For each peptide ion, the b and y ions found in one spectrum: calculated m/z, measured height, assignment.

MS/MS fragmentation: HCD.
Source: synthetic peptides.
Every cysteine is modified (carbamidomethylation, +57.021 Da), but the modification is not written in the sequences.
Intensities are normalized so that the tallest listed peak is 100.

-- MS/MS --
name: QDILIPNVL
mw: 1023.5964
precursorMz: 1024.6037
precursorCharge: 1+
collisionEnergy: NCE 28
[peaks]
1) 244.093=9 [b2]
2) 345.213=2 [y3]
3) 357.177=42 [b3]
4) 442.266=100 [y4]
5) 470.261=82 [b4]
6) 555.350=23 [y5]
7) 583.345=21 [b5]
8) 893.509=3 [b8]

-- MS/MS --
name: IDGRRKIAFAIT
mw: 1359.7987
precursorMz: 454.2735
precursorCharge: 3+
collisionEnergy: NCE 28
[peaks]
1) 120.066=30 [y1]
2) 233.150=2 [y2]
3) 455.783=1 [b8²⁺]
4) 529.317=5 [b9²⁺]
5) 564.835=100 [b10²⁺]
6) 621.378=60 [b11²⁺]

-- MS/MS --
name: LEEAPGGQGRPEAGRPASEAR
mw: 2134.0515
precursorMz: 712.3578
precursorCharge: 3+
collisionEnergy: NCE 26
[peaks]
1) 246.156=54 [y2]
2) 457.744=23 [y9²⁺]
3) 630.321=8 [y6]
4) 753.376=15 [b15²⁺]
5) 846.930=15 [y17²⁺]
6) 945.459=100 [b19²⁺]
7) 946.970=15 [y19²⁺]

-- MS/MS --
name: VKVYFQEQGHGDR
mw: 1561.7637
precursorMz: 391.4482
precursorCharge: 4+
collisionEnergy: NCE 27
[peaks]
1) 175.119=43 [y1]
2) 228.171=24 [b2]
3) 242.617=38 [y4²⁺]
4) 271.128=36 [y5²⁺]
5) 290.146=10 [y2]
6) 319.189=2 [b5²⁺]
7) 327.239=14 [b3]
8) 335.157=19 [y6²⁺]
9) 347.167=100 [y3]
10) 358.497=2 [y9³⁺]
11) 399.678=38 [y7²⁺]
12) 463.707=24 [y8²⁺]
13) 484.226=33 [y4]
14) 488.572=33 [y12³⁺]
15) 490.302=29 [b4]
16) 537.242=31 [y9²⁺]
17) 541.248=83 [y5]
18) 618.773=29 [y10²⁺]
19) 637.371=10 [b5]
20) 668.307=10 [y11²⁺]
21) 669.306=26 [y6]
22) 798.349=17 [y7]
23) 926.407=7 [y8]

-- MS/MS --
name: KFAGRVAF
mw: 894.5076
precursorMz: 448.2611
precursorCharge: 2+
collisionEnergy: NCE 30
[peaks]
1) 166.086=5 [y1]
2) 237.123=1 [y2]
3) 276.171=5 [b2]
4) 365.722=5 [b7²⁺]
5) 549.314=12 [y5]
6) 620.352=83 [y6]
7) 730.436=1 [b7]
8) 767.420=100 [y7]